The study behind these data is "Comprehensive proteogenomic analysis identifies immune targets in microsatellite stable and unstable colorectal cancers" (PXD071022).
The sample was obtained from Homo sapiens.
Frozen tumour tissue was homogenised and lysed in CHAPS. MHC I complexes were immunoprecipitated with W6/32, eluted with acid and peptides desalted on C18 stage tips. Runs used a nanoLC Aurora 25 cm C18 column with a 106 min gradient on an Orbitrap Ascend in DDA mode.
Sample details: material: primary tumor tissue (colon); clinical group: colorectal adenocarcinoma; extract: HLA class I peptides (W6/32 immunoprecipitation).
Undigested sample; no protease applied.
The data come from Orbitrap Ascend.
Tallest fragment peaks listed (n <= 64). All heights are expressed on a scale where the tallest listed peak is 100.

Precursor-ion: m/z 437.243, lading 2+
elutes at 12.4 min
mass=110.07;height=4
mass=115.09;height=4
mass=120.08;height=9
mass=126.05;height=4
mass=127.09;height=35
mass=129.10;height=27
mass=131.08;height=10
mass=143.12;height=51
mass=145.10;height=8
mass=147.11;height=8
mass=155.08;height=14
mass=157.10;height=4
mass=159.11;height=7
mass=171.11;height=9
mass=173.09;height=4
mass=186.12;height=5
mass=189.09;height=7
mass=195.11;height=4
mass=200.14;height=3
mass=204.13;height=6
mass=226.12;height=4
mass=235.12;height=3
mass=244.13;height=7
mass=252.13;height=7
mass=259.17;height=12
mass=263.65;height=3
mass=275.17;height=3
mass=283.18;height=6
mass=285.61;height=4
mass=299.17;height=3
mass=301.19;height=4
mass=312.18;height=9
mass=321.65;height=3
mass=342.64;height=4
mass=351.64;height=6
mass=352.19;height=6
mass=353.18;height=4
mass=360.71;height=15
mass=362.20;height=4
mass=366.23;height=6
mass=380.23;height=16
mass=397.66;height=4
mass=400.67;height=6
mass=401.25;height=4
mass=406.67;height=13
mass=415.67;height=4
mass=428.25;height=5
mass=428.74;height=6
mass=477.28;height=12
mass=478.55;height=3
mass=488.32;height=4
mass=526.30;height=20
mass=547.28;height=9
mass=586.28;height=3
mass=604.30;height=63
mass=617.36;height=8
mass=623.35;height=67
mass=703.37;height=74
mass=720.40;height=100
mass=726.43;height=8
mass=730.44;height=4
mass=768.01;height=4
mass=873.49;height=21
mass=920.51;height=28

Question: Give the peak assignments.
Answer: y1-H2O (129.10); a2 (143.12); y1 (147.11); b2 (171.11); y2-H2O (186.12); y2 (204.13); y3 (275.17); y8++ (352.19); y4 (362.20); y6 (547.28); y7 (604.30); y8 (703.37)

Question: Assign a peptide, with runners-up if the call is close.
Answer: AVVGGQSAGK (99%)

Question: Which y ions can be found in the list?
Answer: y1, y2, y3, y4, y6, y7 and y8.

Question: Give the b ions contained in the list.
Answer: b2.

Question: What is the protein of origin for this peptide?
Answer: Dynamin-2 (DNM2, P50570), residues 35 to 44 (shared; other genes: 2).